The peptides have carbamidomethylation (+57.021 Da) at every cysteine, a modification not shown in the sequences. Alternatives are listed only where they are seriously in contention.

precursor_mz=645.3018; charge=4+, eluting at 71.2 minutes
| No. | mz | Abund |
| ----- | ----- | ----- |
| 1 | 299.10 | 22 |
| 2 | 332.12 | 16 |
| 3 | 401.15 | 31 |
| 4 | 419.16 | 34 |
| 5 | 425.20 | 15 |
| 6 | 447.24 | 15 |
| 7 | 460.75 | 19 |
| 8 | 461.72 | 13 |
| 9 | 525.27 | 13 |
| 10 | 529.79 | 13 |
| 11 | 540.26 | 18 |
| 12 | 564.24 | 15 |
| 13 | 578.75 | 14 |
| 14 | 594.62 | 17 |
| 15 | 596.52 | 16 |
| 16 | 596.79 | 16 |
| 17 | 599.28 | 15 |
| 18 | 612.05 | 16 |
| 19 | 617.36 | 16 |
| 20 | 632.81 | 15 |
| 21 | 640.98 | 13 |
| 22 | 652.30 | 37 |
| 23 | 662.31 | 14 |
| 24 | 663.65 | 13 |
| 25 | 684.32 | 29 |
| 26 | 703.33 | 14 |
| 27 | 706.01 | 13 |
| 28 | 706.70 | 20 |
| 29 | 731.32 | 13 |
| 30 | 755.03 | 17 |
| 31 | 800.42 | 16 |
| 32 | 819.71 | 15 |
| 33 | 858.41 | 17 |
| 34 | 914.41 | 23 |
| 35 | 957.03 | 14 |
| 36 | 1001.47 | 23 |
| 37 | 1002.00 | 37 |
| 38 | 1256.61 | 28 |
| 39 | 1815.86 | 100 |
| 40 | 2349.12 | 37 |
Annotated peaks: 425.20 -> y3+ | 800.42 -> y6+ | 1815.86 -> y15+ | 1001.47 -> y16++ | 2349.12 -> y19+ | 299.10 -> b3-H2O+ | 447.24 -> internal-FIW
First choice: DNSFIWTSEKDGFNHIYVYDK
Match confidence: 0.90
Elemental formula: C119H164N28O37
Monoisotopic mass: 2577.1812 Da
Share of listed intensity explained: 27%
Cleavages seen: 5 of 20
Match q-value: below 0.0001
Source protein: Dipeptidyl-peptidase-4 (SAMN05444388_101522, A0A1M5GQZ5)
Position in protein: 334-354
Protein's organism: Flavobacterium johnsoniae
Neutral mass: 2577.178 Da

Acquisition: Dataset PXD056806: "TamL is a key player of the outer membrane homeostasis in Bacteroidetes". This one is from Flavobacterium johnsoniae. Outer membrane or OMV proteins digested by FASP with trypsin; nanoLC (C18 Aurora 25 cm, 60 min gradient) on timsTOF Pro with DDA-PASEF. Sample details: medium: CYE medium. Proteolytic enzyme: trypsin. The instrument in this experiment was timsTOF Pro.